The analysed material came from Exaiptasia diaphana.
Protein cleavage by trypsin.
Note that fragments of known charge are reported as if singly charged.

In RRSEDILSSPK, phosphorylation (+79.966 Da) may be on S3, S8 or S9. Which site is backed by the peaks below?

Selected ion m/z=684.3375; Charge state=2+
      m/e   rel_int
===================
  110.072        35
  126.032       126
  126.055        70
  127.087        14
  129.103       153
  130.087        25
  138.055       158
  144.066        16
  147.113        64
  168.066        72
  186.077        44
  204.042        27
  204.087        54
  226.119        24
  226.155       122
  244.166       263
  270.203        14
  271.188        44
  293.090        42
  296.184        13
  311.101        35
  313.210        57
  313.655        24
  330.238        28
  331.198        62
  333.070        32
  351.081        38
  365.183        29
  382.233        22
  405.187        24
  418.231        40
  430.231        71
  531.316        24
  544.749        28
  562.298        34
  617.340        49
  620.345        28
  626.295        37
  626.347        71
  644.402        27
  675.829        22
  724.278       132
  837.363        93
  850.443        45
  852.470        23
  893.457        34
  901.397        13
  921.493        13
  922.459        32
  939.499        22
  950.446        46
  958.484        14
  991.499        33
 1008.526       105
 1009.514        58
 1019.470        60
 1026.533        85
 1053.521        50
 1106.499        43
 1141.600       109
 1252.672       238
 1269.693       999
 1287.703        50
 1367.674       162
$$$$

Modified at S3: RRS(+79.97)EDILSSPK. A modification at S3 accounts for b5 at 724.278, b6 at 837.363 and b7 at 950.446, whereas one at S8 does not. There is a fit between y3 at 331.198, b5 at 724.278 and b6 at 837.363 and S3, and none between y3 at 331.198, b5 at 724.278 and b6 at 837.363 and S9.

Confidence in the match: 99%
Fragment annotation: y1 = 147.113, y2 = 244.166, y3 = 331.198, y4 = 418.231, y5 = 531.316, y6 = 644.402, b2 = 313.210, b5 = 724.278, b6 = 837.363, b7 = 950.446, y1-H2O = 129.103, y1-NH3 = 130.087, y2-H2O = 226.155, b2-NH3 = 296.184, b3-H3PO4 = 382.233, b5-H3PO4++ = 313.655, b7-H3PO4 = 852.470, b8-H3PO4 = 939.499, b8-H2O = 1019.470, b9-H3PO4 = 1026.533, b9-H2O = 1106.499, b10-H3PO4++ = 562.298, prec-NH3++ = 675.829, prec = 1367.674